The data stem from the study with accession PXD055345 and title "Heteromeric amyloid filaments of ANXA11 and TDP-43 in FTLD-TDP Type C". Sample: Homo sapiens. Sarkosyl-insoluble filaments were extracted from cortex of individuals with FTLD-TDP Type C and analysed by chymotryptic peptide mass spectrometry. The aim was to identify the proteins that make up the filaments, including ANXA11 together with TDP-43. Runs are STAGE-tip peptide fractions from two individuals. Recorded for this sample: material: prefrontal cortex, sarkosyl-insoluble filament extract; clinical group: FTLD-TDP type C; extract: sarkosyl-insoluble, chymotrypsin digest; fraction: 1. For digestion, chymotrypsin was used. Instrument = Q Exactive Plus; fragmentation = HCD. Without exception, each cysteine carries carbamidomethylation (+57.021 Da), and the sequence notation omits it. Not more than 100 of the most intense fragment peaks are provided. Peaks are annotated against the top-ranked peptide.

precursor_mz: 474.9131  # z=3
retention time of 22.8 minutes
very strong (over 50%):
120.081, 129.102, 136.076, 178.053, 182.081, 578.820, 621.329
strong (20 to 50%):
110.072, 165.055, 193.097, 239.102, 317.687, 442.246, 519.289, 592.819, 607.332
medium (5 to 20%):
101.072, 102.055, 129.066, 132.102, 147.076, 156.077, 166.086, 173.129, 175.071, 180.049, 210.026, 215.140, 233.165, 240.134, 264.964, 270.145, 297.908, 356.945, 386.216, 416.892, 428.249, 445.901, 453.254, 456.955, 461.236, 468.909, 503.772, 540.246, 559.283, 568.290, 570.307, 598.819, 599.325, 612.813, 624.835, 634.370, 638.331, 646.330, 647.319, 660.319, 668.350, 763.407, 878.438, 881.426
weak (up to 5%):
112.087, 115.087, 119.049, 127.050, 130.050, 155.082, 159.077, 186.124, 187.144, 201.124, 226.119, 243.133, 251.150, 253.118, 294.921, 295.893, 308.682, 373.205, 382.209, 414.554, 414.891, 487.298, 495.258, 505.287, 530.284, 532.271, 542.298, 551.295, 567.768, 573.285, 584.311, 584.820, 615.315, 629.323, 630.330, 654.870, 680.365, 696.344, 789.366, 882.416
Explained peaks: 102.055 [imm. E] | 112.087 [imm. R-NH3] | 120.081 [imm. F] | 147.076 [a2] | 166.086 [y1] | 175.071 [b2] | 253.118 [y2] | 270.145 [b3-H2O] | 308.682 [y5-H2O++] | 317.687 [y5++] | 373.205 [y6-H2O++] | 382.209 [y6++] | 416.892 [y10+++] | 445.901 [y11+++] | 468.909 [prec-H2O+++] | 495.258 [y8-NH3++] | 503.772 [y8++] | 559.283 [y9-H2O++] | 568.290 [y9++] | 624.835 [y10++] | 629.323 [b11++] | 634.370 [y5] | 660.319 [b6] | 668.350 [y11++] | 763.407 [y6] | 789.366 [b7] | 878.438 [y7]
Candidate peptides:
- SSLEKDEPRKSF (0.99)
Modifications: none | Chemical formula: C61H99N17O22 | Monoisotopic mass: 1421.7151 Da | Bonds covered: 9 of 11 | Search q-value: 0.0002 | Residues whose order the peaks leave open: P8-K10